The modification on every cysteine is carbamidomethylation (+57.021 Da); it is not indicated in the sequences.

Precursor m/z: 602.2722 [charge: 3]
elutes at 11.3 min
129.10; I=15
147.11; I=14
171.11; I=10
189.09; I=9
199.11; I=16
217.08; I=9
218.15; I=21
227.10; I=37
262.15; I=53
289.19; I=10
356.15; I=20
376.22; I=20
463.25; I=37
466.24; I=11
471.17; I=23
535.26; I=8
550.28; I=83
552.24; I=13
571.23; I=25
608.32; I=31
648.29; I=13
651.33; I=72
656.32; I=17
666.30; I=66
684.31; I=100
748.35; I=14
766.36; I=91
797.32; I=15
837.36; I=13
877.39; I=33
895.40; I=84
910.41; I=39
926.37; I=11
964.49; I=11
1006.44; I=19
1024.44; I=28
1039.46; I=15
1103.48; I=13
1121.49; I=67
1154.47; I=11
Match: LGTGHSMPEEDTSSSAAK, 99%
Mods: none; Elemental formula: C72H117N21O31S; Monoisotopic mass: 1803.7945 Da; Mass error: +0.1 ppm; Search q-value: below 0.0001; Protein match: DOMON domain-containing protein (SMACR_02919, A0A8S9A275)
Peak annotations:
129.10; I=15 y1-H2O
147.11; I=14 y1
171.11; I=10 b2
189.09; I=9 internal TS
199.11; I=16 internal PE-CO
217.08; I=9 internal DT
218.15; I=21 y2
227.10; I=37 internal PE
262.15; I=53 ?
289.19; I=10 y3
356.15; I=20 internal PEE
376.22; I=20 y4
463.25; I=37 y5
466.24; I=11 b5
471.17; I=23 internal PEED
535.26; I=8 b6-H2O
550.28; I=83 y6
552.24; I=13 y11-H2O++
571.23; I=25 ?
608.32; I=31 ?
648.29; I=13 ?
651.33; I=72 y7
656.32; I=17 a7
666.30; I=66 b7-H2O
684.31; I=100 b7
748.35; I=14 y8-H2O
766.36; I=91 y8
797.32; I=15 ?
837.36; I=13 y17-H2O++
877.39; I=33 y9-H2O
895.40; I=84 y9
910.41; I=39 b9
926.37; I=11 ?
964.49; I=11 ?
1006.44; I=19 y10-H2O
1024.44; I=28 y10
1039.46; I=15 ?
1103.48; I=13 y11-H2O
1121.49; I=67 y11
1154.47; I=11 b11

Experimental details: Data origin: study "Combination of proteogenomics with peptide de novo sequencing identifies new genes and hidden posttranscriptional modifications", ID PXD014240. organism=Sordaria macrospora. The sample: strain: R19027 (wild type); genotype: wild type; genome: PRJNA391581; material: mycelium; time: 7 days; medium: BMM liquid medium; method: trypsin digestion, pH 8. Proteins were digested with trypsin.